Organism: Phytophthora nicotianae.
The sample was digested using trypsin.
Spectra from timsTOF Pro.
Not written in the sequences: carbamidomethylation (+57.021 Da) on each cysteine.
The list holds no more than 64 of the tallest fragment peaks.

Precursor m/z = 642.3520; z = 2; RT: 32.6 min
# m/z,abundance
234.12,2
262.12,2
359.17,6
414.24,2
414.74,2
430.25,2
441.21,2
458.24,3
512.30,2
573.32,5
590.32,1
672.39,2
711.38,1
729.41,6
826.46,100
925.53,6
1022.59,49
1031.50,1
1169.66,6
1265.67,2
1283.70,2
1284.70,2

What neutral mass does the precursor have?
Mass (neutral) 1282.689 Da, computed as (m/z − 1.00728) × 2.

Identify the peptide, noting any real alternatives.
NFPVPGVGPIMR (confidence 99%)

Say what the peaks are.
{"573.32": "y5+", "672.39": "y6+", "729.41": "y7+", "826.46": "y8+", "925.53": "y9+", "1022.59": "y10+", "1169.66": "y11+", "262.12": "b2+", "359.17": "b3+", "458.24": "b4+", "711.38": "b7+", "441.21": "b4-NH3+", "234.12": "a2+", "430.25": "a4+", "1283.70": "precursor+", "1284.70": "precursor+ 13C"}

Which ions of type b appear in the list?
b2, b3, b4 and b7.

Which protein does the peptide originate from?
Acyl-coenzyme A dehydrogenase (L917_18051, W2KAS3), residues 626 to 637; it is shared, with other genes numbering 5.